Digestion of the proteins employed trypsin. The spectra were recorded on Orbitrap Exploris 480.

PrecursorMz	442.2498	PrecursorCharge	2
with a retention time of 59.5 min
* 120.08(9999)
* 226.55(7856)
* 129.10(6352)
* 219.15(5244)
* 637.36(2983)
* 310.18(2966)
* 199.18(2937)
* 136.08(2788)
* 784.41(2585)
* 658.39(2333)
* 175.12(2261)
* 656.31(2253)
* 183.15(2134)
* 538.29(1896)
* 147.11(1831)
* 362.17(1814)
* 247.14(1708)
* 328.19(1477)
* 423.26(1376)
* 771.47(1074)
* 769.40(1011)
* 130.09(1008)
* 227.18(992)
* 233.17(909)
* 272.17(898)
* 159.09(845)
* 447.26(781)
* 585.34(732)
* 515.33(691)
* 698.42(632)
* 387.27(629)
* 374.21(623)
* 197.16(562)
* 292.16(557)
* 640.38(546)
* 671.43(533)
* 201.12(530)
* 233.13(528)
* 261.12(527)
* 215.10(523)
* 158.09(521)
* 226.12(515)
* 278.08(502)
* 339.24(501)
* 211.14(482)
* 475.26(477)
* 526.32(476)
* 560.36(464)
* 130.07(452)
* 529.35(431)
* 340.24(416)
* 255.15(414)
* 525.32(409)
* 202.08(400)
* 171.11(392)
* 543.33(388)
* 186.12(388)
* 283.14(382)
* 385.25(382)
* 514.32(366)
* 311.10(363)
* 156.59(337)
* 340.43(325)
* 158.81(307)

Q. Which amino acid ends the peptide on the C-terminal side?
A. Lysine, K.

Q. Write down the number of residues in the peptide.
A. It has 7 residues.

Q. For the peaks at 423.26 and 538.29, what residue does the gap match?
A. Between the peaks lies a gap of 115.03, matching aspartate (D), for which the residue mass is 115.03.

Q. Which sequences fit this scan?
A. {"VFVDLYK": 0.99}

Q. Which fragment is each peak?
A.
* 120.08 = imm. F
* 129.10 = y1-H2O
* 219.15 = a2
* 637.36 = y5
* 310.18 = y2
* 136.08 = imm. Y
* 538.29 = y4
* 147.11 = y1
* 362.17 = int. FVD
* 247.14 = b2
* 328.19 = int. VDL
* 423.26 = y3
* 130.09 = y1-NH3
* 292.16 = y2-H2O
* 475.26 = int. FVDL

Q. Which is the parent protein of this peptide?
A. Valine--tRNA ligase (valS, A0ABX5QU96), residues 155 to 161.

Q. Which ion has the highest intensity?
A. The m/z 120.08 peak is imm. F, meaning the immonium ion of phenylalanine.

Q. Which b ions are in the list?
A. b2.

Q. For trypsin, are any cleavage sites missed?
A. No.